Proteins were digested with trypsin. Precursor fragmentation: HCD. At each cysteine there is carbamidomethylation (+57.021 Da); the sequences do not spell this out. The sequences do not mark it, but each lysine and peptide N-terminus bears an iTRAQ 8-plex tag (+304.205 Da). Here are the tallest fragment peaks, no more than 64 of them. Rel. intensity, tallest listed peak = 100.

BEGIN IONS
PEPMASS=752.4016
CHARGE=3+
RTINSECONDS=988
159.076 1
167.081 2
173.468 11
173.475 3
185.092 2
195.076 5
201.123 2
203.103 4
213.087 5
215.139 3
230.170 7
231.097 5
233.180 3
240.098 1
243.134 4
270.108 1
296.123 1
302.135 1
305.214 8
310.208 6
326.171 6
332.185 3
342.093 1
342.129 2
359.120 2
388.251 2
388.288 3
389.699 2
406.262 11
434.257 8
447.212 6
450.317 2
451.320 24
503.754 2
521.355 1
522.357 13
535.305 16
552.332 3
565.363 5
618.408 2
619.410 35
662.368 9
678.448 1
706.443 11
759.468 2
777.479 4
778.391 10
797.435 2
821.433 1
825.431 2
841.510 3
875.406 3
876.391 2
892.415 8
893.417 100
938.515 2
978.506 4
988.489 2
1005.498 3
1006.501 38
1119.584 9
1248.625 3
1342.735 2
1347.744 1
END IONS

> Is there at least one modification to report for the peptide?
The answer is no.

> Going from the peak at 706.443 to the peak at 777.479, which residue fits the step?
Subtraction gives 71.036, which matches the residue mass of alanine (A) (71.037).

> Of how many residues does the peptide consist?
15 residues long.

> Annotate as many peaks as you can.
451.32  y1
522.36  y2
619.41  y3
310.21  y3^2
706.44  y4
777.48  y5
406.26  b1
535.31  b2
778.39  b4
893.42  b5
1006.50  b6
1119.58  b7
1248.63  b8
759.47  y5-H2O
875.41  b5-H2O
876.39  b5-NH3
988.49  b6-H2O
978.51  a6
159.08  int(AS)
167.08  int(SP-H2O)
185.09  int(SP)
203.10  int(ET-CO)
213.09  int(ET-H2O)
215.14  int(LE-CO)
231.10  int(ET)
243.13  int(LE)
302.14  int(TEA)
359.12  int(QDD)
305.21  whole tag

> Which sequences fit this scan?
TEQDDILETEASPAK (confidence 99%)

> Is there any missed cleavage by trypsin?
No missed cleavages.

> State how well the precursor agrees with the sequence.
Taking 752.4003 as the calculated m/z, the error equals +1.8 ppm.

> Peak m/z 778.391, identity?
What appears at m/z 778.391 is b4, namely the first 4 residues (TEQD), charge 1+.

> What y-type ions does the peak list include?
y1, y2, y3, y4 and y5.